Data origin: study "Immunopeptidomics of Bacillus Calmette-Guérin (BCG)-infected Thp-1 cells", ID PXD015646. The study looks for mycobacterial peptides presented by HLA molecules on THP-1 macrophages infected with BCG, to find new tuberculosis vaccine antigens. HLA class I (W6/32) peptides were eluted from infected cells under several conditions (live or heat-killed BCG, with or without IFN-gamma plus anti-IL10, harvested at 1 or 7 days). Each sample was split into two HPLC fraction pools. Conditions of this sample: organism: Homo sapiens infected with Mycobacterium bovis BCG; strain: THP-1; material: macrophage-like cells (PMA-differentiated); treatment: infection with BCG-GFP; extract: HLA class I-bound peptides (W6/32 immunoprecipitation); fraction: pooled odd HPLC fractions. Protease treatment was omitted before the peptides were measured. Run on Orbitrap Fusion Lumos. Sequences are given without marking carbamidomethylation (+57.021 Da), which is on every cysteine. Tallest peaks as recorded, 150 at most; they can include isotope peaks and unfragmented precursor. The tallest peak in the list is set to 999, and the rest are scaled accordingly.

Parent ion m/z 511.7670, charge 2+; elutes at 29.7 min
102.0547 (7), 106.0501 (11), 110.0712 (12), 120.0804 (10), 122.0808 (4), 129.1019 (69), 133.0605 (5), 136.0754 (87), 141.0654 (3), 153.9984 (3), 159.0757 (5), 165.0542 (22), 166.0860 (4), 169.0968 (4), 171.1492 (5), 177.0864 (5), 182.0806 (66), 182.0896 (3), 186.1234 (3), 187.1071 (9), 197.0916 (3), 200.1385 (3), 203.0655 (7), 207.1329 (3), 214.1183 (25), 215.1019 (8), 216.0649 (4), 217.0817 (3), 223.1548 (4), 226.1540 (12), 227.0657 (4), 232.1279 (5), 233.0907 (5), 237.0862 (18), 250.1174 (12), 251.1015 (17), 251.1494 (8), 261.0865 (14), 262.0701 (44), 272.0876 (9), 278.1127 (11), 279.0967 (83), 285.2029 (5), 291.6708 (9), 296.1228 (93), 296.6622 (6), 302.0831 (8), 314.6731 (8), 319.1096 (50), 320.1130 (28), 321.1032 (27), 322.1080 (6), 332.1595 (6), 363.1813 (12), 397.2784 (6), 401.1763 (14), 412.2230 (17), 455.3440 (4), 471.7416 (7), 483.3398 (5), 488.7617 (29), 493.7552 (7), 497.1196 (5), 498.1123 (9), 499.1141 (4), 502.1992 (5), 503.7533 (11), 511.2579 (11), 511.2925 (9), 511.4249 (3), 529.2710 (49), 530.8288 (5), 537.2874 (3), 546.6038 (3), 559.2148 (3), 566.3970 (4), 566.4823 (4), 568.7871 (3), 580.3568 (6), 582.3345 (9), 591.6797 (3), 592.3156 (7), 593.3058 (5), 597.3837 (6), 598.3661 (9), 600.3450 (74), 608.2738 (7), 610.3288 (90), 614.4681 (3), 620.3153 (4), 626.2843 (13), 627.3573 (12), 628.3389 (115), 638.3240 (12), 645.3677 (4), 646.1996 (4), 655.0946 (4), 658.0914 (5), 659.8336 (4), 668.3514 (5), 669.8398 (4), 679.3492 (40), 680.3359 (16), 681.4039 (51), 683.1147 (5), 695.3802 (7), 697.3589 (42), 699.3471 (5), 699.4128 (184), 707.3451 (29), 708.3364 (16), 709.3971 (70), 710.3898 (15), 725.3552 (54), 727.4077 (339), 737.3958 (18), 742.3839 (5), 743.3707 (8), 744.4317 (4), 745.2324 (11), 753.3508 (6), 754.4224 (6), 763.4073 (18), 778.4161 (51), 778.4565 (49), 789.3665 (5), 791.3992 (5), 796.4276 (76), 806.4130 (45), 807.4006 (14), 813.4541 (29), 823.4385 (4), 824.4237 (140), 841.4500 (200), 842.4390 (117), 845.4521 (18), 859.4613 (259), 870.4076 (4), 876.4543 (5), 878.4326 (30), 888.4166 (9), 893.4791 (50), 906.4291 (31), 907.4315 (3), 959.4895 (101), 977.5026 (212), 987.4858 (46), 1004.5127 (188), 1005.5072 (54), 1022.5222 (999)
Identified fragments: 182.0806 (y1), 296.1228 (y2), 778.4565 (y6), 893.4791 (y7), 401.1763 (b3), 529.2710 (b4), 628.3389 (b5), 314.6731 (b5++), 727.4077 (b6), 841.4500 (b7), 278.1127 (y2-H2O), 279.0967 (y2-NH3), 876.4543 (y7-NH3), 227.0657 (b2-H2O), 610.3288 (b5-H2O), 709.3971 (b6-H2O), 823.4385 (b7-H2O), 824.4237 (b7-NH3), 412.2230 (b7-H2O++), 102.0547 (a1), 217.0817 (a2), 600.3450 (a5), 699.4128 (a6), 813.4541 (a7), 1022.5222 (prec), 483.3398 (RKVV internal), 136.0754 (Imm-Y)
Peptide matches:
- EDRKVVNY - 0.99
Molecular formula: C44H71N13O15
Calculated mass: 1021.5193 Da
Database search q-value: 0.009
Protein match: TELO2-interacting protein 2 (TTI2, Q6NXR4)
Position in protein: 485-492
Observed mass: 1021.519 Da